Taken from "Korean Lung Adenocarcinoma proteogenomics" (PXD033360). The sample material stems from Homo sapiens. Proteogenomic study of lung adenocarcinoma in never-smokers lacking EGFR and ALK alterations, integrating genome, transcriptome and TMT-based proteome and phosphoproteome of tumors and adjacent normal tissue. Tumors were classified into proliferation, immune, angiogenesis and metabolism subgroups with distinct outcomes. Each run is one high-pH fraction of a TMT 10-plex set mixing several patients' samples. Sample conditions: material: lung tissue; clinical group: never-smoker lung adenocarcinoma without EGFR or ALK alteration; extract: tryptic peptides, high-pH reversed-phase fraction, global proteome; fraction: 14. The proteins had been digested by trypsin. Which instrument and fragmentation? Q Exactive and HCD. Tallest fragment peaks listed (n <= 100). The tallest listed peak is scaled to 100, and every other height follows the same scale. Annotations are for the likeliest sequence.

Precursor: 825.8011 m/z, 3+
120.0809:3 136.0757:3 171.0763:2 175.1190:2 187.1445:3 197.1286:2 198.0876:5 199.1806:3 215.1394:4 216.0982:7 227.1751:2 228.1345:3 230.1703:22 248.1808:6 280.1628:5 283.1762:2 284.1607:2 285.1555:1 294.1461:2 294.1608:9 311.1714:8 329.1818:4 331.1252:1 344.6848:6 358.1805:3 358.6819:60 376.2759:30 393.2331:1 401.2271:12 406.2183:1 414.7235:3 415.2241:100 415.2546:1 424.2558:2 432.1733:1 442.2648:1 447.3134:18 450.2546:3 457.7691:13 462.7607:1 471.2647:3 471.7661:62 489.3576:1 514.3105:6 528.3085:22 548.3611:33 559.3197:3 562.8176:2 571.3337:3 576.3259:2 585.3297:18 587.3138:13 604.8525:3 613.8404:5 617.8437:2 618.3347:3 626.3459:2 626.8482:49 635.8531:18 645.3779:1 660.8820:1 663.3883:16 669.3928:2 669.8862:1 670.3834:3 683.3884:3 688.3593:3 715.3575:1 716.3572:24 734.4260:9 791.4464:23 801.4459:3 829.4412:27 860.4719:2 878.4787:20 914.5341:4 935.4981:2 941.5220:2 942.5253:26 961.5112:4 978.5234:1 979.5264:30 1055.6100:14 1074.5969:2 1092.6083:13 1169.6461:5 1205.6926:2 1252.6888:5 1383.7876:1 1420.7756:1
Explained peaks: y1 = 376.2759; y2 = 447.3134; y3 = 548.3611; y4 = 663.3883; y5 = 734.4260; y6 = 791.4464; y7 = 878.4787; y8 = 979.5264; y9 = 1092.6083; y10 = 1205.6926; y12 = 1420.7756; b1 = 393.2331; b2 = 450.2546; b3 = 587.3138; b3^2 = 294.1608; b4 = 716.3572; b4^2 = 358.6819; b5 = 829.4412; b5^2 = 415.2241; b6 = 942.5253; b6^2 = 471.7661; b7 = 1055.6100; b7^2 = 528.3085; b8 = 1169.6461; b8^2 = 585.3297; b9^2 = 635.8531; b10 = 1383.7876; y4-H2O = 645.3779; y7-H2O = 860.4719; y8-H2O = 961.5112; y9-H2O = 1074.5969; b3-H2O^2 = 285.1555; b5-H2O^2 = 406.2183; b6-H2O^2 = 462.7607; b8-H2O^2 = 576.3259; b9-H2O = 1252.6888; b9-H2O^2 = 626.8482; b10-H2O^2 = 683.3884; a3 = 559.3197; a4 = 688.3593; a5 = 801.4459; a6 = 914.5341; int. TL-CO = 187.1445; int. TL-H2O = 197.1286; int. NT-H2O = 198.0876; int. LL-CO = 199.1806; int. TL = 215.1394; int. NT = 216.0982; int. LL = 227.1751; int. IN = 228.1345; int. INT-H2O = 311.1714; int. INT = 329.1818; int. SGAD = 331.1252; int. LITS = 415.2546; int. LINT = 442.2648; imm(Y) = 136.0757; whole tag = 230.1703
ID: (+229.16)-YGHELLINTLITSGADTAK(+229.16), probability 99%
PTMs: a TMT 6/10/11-plex tag on the N-terminus and a TMT 6/10/11-plex tag on K19
Formula: C105[13C]8H185N25[15N]2O34
Matched intensity: 87%
Bonds covered: 18 of 18
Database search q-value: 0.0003
Order taken from the database: none